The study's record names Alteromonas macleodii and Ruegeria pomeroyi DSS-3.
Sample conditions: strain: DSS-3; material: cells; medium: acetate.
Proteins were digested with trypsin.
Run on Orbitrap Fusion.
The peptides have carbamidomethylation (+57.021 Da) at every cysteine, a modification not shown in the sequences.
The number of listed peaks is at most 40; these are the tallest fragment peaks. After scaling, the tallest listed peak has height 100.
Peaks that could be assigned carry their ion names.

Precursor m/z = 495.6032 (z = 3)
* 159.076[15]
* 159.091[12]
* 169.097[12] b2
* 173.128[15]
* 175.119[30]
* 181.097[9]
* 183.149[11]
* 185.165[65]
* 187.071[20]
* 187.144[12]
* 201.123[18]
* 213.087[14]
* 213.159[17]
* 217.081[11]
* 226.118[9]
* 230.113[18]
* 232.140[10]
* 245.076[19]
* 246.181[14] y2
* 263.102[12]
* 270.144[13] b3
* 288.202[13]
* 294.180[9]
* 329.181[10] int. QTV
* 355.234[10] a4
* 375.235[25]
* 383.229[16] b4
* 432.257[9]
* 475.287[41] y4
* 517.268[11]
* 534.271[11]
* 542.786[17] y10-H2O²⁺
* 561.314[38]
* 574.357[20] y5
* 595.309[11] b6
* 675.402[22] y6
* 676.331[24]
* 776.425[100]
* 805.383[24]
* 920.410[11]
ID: APTLPDSQTVTQVK 0.99
PTMs: none
Calculated mass: 1483.7882 Da
Mass error: -0.3 ppm
Protein: ferredoxin--NADP(+) reductase (SPO2637, Q5LQ59)
Position in protein: 15-28
Organism: Ruegeria pomeroyi
Order not fixed by the main ion series: A1-P2, P5-D6, S7-Q8, T11-Q12, V13-K14